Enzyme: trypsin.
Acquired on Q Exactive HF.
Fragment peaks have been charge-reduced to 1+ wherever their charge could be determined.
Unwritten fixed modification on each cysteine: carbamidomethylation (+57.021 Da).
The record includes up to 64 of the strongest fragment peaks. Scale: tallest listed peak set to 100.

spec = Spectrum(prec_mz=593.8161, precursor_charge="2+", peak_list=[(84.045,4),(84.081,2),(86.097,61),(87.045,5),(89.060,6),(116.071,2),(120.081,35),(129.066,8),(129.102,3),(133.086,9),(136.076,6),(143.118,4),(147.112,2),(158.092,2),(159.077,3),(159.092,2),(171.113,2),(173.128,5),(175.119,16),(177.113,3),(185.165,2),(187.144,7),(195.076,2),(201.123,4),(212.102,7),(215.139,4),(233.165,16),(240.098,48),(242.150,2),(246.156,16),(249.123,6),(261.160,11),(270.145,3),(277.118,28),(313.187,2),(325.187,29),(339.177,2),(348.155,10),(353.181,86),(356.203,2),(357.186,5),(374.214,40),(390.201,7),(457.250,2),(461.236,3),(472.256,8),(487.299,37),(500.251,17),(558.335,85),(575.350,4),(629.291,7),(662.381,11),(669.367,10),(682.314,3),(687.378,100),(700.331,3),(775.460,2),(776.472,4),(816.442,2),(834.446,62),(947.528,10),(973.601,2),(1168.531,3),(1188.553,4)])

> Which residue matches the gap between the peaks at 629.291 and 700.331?
The distance between the peaks is 71.040, which fits the residue mass of alanine (A), 71.037.

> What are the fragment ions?
84.045 a1, 86.097 imm(L/I), 120.081 imm(F), 158.092 y1-NH3, 175.119 y1, 212.102 a2, 233.165 internal LF-CO, 240.098 b2, 242.150 internal QL, 246.156 y2, 249.123 internal FE-CO, 261.160 internal LF, 277.118 internal FE, 313.187 internal AIQ, 325.187 a3, 348.155 internal FEA, 353.181 b3, 356.203 y3-H2O, 357.186 y3-NH3, 374.214 y3, 390.201 internal LFE, 461.236 internal LFEA, 472.256 a4, 487.299 y4, 500.251 b4, 558.335 y5, 629.291 b5, 669.367 y6-H2O, 682.314 b6-H2O, 687.378 y6, 700.331 b6, 816.442 y7-H2O, 834.446 y7, 947.528 y8

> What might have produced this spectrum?
  [-17.0265]-QQLFEAIQAR, 99%

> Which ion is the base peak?
m/z: 687.378 | Ion: y6 | Description: the last 6 residues (EAIQAR), charge 1+

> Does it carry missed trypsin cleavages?
None were missed.